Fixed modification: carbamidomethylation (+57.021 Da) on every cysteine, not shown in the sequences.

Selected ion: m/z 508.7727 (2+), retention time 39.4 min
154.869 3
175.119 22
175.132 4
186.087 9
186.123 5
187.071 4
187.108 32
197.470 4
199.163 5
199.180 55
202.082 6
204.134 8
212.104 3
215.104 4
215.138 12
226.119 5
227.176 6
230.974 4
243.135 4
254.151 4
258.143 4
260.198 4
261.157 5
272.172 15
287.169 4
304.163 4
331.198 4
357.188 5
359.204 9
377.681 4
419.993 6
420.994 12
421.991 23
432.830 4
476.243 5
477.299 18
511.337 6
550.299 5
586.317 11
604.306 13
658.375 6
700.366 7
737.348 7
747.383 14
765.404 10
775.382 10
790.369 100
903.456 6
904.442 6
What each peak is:
175.119	y1+ +R
304.163	y2+ +E
476.243	y4+ +TA
604.306	y5+ +Q
790.369	y7+ +GE
903.456	y8+ +I
227.176	b2+ +LI
357.188	y3-H2O+
199.180	a2+
187.071	GE internal
Top hit: LIGEQTAER (confidence 0.99)
Calculated monoisotopic mass: 1015.5298 Da
Bonds covered: 6 of 8
Protein match: Cell shape-determining protein MreB (mreB, O67013)
Protein positions: 206-214
Protein's organism: Aquifex aeolicus
Neutral mass: 1015.531 Da
Termini: one end was not made by the enzyme

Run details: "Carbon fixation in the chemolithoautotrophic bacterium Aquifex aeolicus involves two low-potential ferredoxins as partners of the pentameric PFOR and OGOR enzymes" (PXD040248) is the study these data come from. The biological source of the sample is Aquifex aeolicus. Sample conditions: strain: VF5; material: cells; medium: SME mineral medium with thiosulfate under H2/CO2; time: late exponential phase; extract: total protein extract (5% SDS), S-Trap digestion. Digest: trypsin. Fragmentation by HCD; spectra measured on Q Exactive.